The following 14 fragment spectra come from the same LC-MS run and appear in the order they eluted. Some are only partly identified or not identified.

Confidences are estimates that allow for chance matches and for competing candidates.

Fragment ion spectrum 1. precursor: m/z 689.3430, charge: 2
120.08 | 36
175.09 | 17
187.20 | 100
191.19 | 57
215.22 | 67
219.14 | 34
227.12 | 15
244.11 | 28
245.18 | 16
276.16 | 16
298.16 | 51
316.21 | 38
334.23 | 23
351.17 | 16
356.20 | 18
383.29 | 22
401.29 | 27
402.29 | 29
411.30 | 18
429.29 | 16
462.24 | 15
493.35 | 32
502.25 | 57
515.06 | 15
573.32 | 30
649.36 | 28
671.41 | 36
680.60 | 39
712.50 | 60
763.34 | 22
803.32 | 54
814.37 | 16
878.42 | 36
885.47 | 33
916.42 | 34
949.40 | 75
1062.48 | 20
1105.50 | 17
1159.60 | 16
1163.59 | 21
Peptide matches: {"TLTIADNGVGM[+15.9949]NR": "near certain"}
Formula: C55H96N18O21S
Calculated mass: 1376.6718 Da
Bonds covered: 8 of 12
Fragment matches: 175.09 is y(1) | 493.35 is y(4) | 649.36 is y(6) | 763.34 is y(7) | 878.42 is y(8) | 949.40 is y(9) | 1062.48 is y(10) | 1163.59 is y(11) | 215.22 is b(2) | 316.21 is b(3) | 429.29 is b(4) | 885.47 is b(9) | 298.16 is b(3)-H2O | 411.30 is b(4)-H2O | 187.20 is a(2) | 401.29 is a(4) | 680.60 is precursor-H2O 2+

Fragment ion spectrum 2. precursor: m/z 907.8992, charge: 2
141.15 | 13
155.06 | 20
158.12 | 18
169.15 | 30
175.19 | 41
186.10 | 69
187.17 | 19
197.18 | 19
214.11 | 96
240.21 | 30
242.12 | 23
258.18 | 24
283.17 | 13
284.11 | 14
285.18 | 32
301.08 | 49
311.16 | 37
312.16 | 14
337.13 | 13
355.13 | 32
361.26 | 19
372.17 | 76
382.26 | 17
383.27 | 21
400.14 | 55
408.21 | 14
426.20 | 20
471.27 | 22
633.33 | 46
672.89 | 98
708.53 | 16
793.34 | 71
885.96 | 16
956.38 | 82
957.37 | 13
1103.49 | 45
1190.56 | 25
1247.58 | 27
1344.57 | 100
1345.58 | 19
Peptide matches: {"VNADAPGSFYC[+57.0215]GC[+57.0215]QIR": "near certain"}
Formula: C76H115N23O25S2
Calculated mass: 1813.7876 Da
Bonds covered: 11 of 15
Fragment matches: 175.19 is y(1) | 633.33 is y(5) | 793.34 is y(6) | 956.38 is y(7) | 1103.49 is y(8) | 1190.56 is y(9) | 1247.58 is y(10) | 1344.57 is y(11) | 672.89 is y(11) 2+ | 708.53 is y(12) 2+ | 214.11 is b(2) | 285.18 is b(3) | 400.14 is b(4) | 471.27 is b(5) | 158.12 is y(1)-NH3 | 197.18 is b(2)-NH3 | 382.26 is b(4)-H2O | 383.27 is b(4)-NH3 | 186.10 is a(2) | 372.17 is a(4) | 957.37 is y(7) iso1 | 1345.58 is y(11) iso1

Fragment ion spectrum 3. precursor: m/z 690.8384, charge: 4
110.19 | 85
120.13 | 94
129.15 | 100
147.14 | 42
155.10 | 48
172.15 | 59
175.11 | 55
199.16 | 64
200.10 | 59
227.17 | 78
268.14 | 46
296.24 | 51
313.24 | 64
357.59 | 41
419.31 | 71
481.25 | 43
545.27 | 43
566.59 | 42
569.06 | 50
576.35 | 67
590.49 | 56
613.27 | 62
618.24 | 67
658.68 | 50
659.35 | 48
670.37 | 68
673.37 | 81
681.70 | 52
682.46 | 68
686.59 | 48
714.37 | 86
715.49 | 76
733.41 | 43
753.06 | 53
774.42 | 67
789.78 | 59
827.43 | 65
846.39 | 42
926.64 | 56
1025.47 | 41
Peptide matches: {"QALQGVTFHM[+15.9949]RPGEM[+15.9949]AFLTGHSGAGK": "very likely"}
Formula: C119H186N36O36S2
Calculated mass: 2759.3272 Da
Bonds covered: 6 of 25
Fragment matches: 147.14 is y(1) | 419.31 is y(5) | 613.27 is y(7) | 714.37 is y(8) | 827.43 is y(9) | 313.24 is b(3) | 129.15 is y(1)-H2O | 172.15 is a(2) | 686.59 is precursor-H2O 4+ | 110.19 is imm H | 120.13 is imm F

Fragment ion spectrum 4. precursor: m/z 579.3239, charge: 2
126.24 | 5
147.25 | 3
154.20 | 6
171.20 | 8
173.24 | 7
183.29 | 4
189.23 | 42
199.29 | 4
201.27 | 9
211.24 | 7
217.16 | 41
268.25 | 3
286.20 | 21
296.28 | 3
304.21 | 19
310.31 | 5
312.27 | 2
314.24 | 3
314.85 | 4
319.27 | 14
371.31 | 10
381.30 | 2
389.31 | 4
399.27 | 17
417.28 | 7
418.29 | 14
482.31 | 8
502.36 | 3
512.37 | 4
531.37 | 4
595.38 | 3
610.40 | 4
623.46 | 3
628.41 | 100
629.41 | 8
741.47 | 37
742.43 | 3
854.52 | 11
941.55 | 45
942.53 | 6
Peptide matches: {"SESLLPLVGDK": "near certain"}
Formula: C51H88N12O18
Calculated mass: 1156.6340 Da
Bonds covered: 8 of 10
Fragment matches: 147.25 is y(1) | 319.27 is y(3) | 418.29 is y(4) | 531.37 is y(5) | 628.41 is y(6) | 314.85 is y(6) 2+ | 741.47 is y(7) | 371.31 is y(7) 2+ | 854.52 is y(8) | 941.55 is y(9) | 217.16 is b(2) | 304.21 is b(3) | 417.28 is b(4) | 286.20 is b(3)-H2O | 399.27 is b(4)-H2O | 512.37 is b(5)-H2O | 189.23 is a(2) | 389.31 is a(4) | 502.36 is a(5) | 629.41 is y(6) iso1 | 742.43 is y(7) iso1 | 942.53 is y(9) iso1

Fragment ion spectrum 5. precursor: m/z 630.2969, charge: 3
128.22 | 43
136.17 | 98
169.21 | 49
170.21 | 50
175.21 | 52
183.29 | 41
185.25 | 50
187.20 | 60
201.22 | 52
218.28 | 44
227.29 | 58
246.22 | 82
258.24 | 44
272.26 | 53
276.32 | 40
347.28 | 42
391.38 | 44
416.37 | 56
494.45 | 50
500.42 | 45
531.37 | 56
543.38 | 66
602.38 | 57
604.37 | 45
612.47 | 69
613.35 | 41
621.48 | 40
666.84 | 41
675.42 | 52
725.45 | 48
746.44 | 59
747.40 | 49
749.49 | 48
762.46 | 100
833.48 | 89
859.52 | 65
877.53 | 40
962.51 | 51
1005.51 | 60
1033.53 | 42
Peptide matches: {"NMTPLPAMAEASANVDEK": "near certain"}
Formula: C78H129N21O29S2
Calculated mass: 1887.8706 Da
Bonds covered: 12 of 17
Fragment matches: 276.32 is y(2) | 391.38 is y(3) | 604.37 is y(5) | 675.42 is y(6) | 762.46 is y(7) | 833.48 is y(8) | 962.51 is y(9) | 1033.53 is y(10) | 666.84 is y(13) 2+ | 246.22 is b(2) | 347.28 is b(3) | 725.45 is b(7)

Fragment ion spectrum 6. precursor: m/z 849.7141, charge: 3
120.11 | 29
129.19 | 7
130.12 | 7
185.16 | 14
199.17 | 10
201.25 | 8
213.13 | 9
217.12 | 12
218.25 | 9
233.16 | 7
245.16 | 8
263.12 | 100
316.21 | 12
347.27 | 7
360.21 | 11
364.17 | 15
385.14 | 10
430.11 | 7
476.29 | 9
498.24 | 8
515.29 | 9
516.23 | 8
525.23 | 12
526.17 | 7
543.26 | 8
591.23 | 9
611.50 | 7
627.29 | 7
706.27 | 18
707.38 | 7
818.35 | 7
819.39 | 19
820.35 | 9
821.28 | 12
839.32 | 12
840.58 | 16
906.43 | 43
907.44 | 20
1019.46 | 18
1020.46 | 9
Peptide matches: {"LVM[+15.9949]SC[+57.0215]MTPATDGTFISIDDEEAK": "likely", "LVMSC[+57.0215]M[+15.9949]TPATDGTFISIDDEEAK": "long shot"}
Fragment matches (top candidate): 347.27 is y(3) | 476.29 is y(4) | 591.23 is y(5) | 706.27 is y(6) | 819.39 is y(7) | 906.43 is y(8) | 1019.46 is y(9) | 213.13 is b(2) | 360.21 is b(3) | 839.32 is b(7) | 129.19 is y(1)-H2O | 185.16 is a(2) | 821.28 is b(15) 2+ or b(7)-H2O | 120.11 is imm F | 707.38 is y(6) iso1 | 820.35 is y(7) iso1 | 907.44 is y(8) iso1 | 1020.46 is y(9) iso1

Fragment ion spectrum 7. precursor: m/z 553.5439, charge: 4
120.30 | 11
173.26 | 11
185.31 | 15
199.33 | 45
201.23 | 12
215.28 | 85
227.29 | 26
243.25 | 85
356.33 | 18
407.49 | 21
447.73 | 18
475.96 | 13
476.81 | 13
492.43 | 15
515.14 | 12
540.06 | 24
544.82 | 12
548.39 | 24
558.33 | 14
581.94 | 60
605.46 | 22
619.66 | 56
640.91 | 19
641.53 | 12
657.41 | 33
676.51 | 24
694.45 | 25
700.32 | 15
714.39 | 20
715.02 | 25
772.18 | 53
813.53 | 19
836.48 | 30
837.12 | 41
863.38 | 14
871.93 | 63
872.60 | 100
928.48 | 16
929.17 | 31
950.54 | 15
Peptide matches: {"IELLAEDFSDKHHALFLGR": "near certain"}
Formula: C101H155N27O29
Calculated mass: 2210.1484 Da
Bonds covered: 14 of 18
Fragment matches: 173.26 is y(3) 2+ | 492.43 is y(4) | 605.46 is y(5) | 676.51 is y(6) | 813.53 is y(7) | 407.49 is y(7) 2+ | 950.54 is y(8) | 475.96 is y(8) 2+ | 540.06 is y(9) 2+ | 640.91 is y(11) 2+ | 714.39 is y(12) 2+ | 476.81 is y(12) 3+ | 772.18 is y(13) 2+ | 515.14 is y(13) 3+ | 836.48 is y(14) 2+ | 871.93 is y(15) 2+ | 581.94 is y(15) 3+ | 928.48 is y(16) 2+ | 619.66 is y(16) 3+ | 657.41 is y(17) 3+ | 243.25 is b(2) | 356.33 is b(3) | 215.28 is a(2) | 558.33 is b(10)-H2O 2+ or y(14) 3+ | 700.32 is y(18) 3+ or b(12) 2+ | 120.30 is imm F

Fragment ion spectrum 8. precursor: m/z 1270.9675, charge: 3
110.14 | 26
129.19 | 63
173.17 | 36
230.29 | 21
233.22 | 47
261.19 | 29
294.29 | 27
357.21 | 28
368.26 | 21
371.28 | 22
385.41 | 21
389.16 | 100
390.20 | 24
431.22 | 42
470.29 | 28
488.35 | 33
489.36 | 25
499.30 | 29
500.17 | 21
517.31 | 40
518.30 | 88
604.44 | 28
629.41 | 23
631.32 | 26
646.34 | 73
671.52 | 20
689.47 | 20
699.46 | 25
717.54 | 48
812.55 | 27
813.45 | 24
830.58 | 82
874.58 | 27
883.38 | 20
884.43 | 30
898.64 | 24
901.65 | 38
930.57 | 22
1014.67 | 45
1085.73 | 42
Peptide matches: {"KTSSLSILAIAGVEPYQEKPGEEYM[+15.9949]NEAQLSHFK": "very likely"}
Formula: C169H264N42O56S
Calculated mass: 3809.8822 Da
Bonds covered: 11 of 33
Fragment matches: 294.29 is y(2) | 431.22 is y(3) | 518.30 is y(4) | 631.32 is y(5) | 898.64 is y(15) 2+ | 230.29 is b(2) | 517.31 is b(5) | 604.44 is b(6) | 717.54 is b(7) | 901.65 is b(9) | 1014.67 is b(10) | 129.19 is y(1)-H2O | 699.46 is b(7)-H2O | 689.47 is a(7) | 812.55 is b(8)-H2O or y(7)-H2O | 830.58 is b(8) or y(7) | 1085.73 is b(11) or b(21) 2+ | 110.14 is imm H

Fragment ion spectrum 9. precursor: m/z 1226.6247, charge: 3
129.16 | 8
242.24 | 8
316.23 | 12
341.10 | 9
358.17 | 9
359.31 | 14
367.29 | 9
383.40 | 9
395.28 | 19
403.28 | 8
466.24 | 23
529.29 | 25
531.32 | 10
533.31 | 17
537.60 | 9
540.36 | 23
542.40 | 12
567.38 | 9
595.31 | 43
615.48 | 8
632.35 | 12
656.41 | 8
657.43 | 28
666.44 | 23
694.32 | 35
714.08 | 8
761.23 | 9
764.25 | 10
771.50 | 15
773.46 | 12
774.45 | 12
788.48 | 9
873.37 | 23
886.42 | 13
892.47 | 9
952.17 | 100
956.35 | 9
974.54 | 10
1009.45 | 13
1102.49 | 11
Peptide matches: {"[-17.0265]-QQPGHENVTQQTLTLTFNSSGVLTNIDNKPALTK": "very likely"}
Formula: C159H257N45O55
Calculated mass: 3676.8697 Da
Bonds covered: 10 of 33
Fragment matches: 529.29 is y(5) | 657.43 is y(6) | 771.50 is y(7) | 531.32 is b(5) | 774.45 is b(7) | 873.37 is b(8) | 974.54 is b(9) | 1102.49 is b(10) | 666.44 is b(12) 2+ | 773.46 is b(14) 2+ | 129.16 is y(1)-H2O | 956.35 is b(9)-H2O | 714.08 is y(13) 2+ or b(13)-H2O 2+ | 886.42 is y(8) or y(17) 2+

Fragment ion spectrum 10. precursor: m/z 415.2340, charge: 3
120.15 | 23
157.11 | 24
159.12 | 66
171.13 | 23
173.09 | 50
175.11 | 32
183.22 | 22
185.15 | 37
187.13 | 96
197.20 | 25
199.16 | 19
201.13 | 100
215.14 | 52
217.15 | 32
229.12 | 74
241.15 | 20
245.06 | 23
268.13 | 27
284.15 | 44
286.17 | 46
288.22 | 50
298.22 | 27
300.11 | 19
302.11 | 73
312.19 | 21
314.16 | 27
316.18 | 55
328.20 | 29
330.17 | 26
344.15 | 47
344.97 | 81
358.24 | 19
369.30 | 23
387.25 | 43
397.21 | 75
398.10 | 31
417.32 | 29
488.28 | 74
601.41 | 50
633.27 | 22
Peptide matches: {"AELDTLLAEIR": "near certain"}
Formula: C54H94N14O19
Calculated mass: 1242.6820 Da
Bonds covered: 7 of 10
Fragment matches: 175.11 is y(1) | 288.22 is y(2) | 417.32 is y(3) | 488.28 is y(4) | 601.41 is y(5) | 201.13 is b(2) | 314.16 is b(3) | 157.11 is y(1)-H2O | 173.09 is a(2) | 286.17 is a(3)

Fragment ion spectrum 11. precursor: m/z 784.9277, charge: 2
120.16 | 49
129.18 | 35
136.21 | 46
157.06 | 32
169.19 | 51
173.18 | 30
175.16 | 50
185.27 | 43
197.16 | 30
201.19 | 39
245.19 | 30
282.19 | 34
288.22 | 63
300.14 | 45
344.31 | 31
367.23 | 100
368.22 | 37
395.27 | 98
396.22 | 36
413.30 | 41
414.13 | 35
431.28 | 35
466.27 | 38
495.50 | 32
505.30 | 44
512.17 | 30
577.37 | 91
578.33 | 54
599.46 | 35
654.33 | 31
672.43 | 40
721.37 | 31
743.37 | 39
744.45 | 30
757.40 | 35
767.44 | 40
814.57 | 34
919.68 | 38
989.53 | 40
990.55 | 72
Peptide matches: {"[-17.0265]-QVAIANPMALPFVSK": "very likely"}
Formula: C73H117N17O19S
Calculated mass: 1567.8432 Da
Bonds covered: 5 of 14
Fragment matches: 577.37 is y(5) | 989.53 is y(9) | 495.50 is y(9) 2+ | 282.19 is b(3) | 395.27 is b(4) | 466.27 is b(5) | 129.18 is y(1)-H2O | 120.16 is imm F | 396.22 is b(4) iso1

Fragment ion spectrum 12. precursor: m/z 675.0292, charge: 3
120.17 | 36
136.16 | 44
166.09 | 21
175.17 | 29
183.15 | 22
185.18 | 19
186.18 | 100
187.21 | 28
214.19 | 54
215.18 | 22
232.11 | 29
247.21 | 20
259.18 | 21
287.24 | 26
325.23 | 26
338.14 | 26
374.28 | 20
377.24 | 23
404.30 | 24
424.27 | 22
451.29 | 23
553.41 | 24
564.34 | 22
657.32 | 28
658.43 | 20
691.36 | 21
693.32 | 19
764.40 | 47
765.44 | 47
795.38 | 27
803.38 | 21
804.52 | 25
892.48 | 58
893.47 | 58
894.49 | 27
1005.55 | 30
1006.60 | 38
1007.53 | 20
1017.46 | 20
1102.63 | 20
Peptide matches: {"TSESAQLSITSPKKAM[+15.9949]SLK": "toss-up", "QARLVGSDRYLFVNTQR": "long shot"}
Fragment matches (top candidate): 693.32 is y(6) | 1005.55 is y(9) | 553.41 is b(11) 2+ | 765.44 is b(15) 2+ | 803.38 is y(7)-H2O | 377.24 is a(4) | 657.32 is b(13)-NH3 2+ or b(13)-H2O 2+ | 804.52 is b(8) or y(7)-NH3

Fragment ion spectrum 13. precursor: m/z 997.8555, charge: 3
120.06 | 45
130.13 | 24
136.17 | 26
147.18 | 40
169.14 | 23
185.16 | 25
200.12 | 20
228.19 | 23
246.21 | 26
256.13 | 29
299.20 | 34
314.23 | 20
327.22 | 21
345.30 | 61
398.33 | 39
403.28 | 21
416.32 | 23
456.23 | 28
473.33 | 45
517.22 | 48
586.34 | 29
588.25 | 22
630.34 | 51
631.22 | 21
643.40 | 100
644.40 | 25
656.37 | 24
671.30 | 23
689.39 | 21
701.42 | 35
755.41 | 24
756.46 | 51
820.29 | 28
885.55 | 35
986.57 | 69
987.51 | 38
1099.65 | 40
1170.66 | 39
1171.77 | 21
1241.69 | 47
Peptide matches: {"TTAAAC[+57.0215]LMTEAPSFANLAALTELGIQVVK": "near certain"}
Formula: C131H219N33O42S2
Calculated mass: 2990.5457 Da
Bonds covered: 15 of 28
Fragment matches: 147.18 is y(1) | 246.21 is y(2) | 345.30 is y(3) | 473.33 is y(4) | 586.34 is y(5) | 643.40 is y(6) | 756.46 is y(7) | 885.55 is y(8) | 986.57 is y(9) | 1099.65 is y(10) | 1170.66 is y(11) | 1241.69 is y(12) | 416.32 is b(5) | 689.39 is b(7) | 820.29 is b(8) | 130.13 is y(1)-NH3 | 228.19 is y(2)-H2O | 456.23 is y(4)-NH3 | 185.16 is b(2)-H2O | 256.13 is b(3)-H2O | 671.30 is b(7)-H2O | 327.22 is y(3)-H2O or b(4)-H2O | 120.06 is imm F | 644.40 is y(6) iso1 | 987.51 is y(9) iso1 | 1171.77 is y(11) iso1

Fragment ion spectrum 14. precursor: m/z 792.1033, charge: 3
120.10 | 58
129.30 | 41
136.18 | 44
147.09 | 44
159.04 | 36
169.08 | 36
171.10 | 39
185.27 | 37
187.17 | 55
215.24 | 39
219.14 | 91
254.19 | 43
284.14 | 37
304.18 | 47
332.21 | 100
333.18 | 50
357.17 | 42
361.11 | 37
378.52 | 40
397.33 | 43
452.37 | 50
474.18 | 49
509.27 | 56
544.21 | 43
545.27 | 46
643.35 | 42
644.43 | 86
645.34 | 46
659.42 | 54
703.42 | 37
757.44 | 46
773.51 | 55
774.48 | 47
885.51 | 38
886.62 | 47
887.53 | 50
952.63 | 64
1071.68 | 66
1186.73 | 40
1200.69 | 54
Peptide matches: {"M[+15.9949]ALIVDPM[+15.9949]LATGGSVIATIDLLK": "very likely"}
Formula: C105H184N24O33S2
Calculated mass: 2373.2899 Da
Bonds covered: 10 of 22
Fragment matches: 147.09 is y(1) | 187.17 is y(3) 2+ | 773.51 is y(7) | 886.62 is y(8) | 1186.73 is y(12) | 644.43 is y(13) 2+ | 219.14 is b(2) | 332.21 is b(3) | 659.42 is b(6) | 887.53 is b(18) 2+ | 885.51 is b(8)-H2O | 120.10 is a(1) | 304.18 is a(3)

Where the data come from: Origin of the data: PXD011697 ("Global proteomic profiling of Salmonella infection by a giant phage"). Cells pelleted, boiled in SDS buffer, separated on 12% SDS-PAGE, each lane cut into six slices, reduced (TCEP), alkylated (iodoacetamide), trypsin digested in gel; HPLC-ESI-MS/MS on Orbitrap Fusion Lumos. The digest was prepared with trypsin. The data come from Orbitrap Fusion Lumos. The fragment scans are low resolution (about ±0.5 m/z).